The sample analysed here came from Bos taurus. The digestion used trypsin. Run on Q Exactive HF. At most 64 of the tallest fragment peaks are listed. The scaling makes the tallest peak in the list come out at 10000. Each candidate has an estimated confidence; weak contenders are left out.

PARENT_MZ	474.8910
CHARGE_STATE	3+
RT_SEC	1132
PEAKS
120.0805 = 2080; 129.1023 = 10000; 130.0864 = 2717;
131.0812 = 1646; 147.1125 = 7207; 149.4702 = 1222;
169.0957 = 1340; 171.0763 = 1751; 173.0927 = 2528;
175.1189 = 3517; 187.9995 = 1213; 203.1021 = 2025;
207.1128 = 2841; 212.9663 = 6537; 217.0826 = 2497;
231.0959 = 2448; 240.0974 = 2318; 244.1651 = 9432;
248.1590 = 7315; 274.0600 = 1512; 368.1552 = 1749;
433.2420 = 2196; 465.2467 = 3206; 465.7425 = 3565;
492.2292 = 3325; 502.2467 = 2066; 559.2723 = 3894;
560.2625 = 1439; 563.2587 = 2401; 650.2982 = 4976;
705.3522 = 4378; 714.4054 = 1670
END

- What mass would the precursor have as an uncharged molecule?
  1421.651 Da, from (m/z − 1.00728) × 3.

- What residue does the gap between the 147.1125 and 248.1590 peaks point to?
  The peaks are 101.0465 apart, matching threonine (T) with residue mass 101.0477.

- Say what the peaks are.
  147.1125 -> y(1); 248.1590 -> y(2); 492.2292 -> y(4); 563.2587 -> y(5); 650.2982 -> y(6); 217.0826 -> b(2); 173.0927 -> b(3)^2; 559.2723 -> b(5); 129.1023 -> y(1)-18; 130.0864 -> y(1)-17

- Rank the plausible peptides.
  TDKVDVDSAEDTK (prob. 0.99)

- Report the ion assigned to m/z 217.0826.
  m/z 217.0826: b(2), the first 2 residues (TD), charge 1+.

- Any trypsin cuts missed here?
  Yes: after K3 (1 in all).

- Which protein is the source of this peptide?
  DENN domain containing 4C (DENND4C, F1N032), residues 660 to 672.

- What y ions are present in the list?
  y1, y2, y4, y5 and y6.